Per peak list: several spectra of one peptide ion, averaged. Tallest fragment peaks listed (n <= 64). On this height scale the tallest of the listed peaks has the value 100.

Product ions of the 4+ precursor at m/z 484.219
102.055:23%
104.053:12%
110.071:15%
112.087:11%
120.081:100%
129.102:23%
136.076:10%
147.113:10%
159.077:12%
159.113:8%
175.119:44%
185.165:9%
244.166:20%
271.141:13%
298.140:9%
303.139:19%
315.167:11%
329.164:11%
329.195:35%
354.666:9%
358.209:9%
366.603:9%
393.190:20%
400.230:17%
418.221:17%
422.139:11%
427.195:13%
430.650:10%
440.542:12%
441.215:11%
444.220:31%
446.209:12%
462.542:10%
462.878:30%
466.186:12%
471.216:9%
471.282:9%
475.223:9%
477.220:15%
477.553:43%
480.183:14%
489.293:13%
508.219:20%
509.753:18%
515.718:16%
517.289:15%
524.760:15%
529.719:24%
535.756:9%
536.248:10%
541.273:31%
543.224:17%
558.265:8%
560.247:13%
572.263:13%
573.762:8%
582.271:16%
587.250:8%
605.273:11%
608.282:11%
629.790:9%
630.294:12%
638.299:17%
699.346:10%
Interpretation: KGEMNFDVVIASPDAM(ox)R + a potassium ion in place of a proton (+37.956 Da) (site open)
Confidence: almost certain
Source protein: Large ribosomal subunit protein uL1 (rplA, P0A7L0); Position in protein: 106-122; Taxon: Escherichia coli
Peaks accounted for: Imm-E 102.055, Imm-M 104.053, Imm-R-NH3 112.087, Imm-F 120.081, y1 175.119, y5-CH4SO++ 271.141, b3-NH3 298.140, y5++ 303.139, b3 315.167, y3-CH4SO 329.195, y3 393.190, b7-NH3++ 422.139, b7++ 430.650, y4-CH4SO 444.220, b4 446.209, b8++ 480.183, y4 508.219, b9++ 529.719, y5-CH4SO 541.273, b5-NH3 543.224, b5 560.247, y5-H2O 587.250, y5 605.273, y7-CH4SO 699.346

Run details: The specimen is from Escherichia coli. Fragmentation mode: HCD.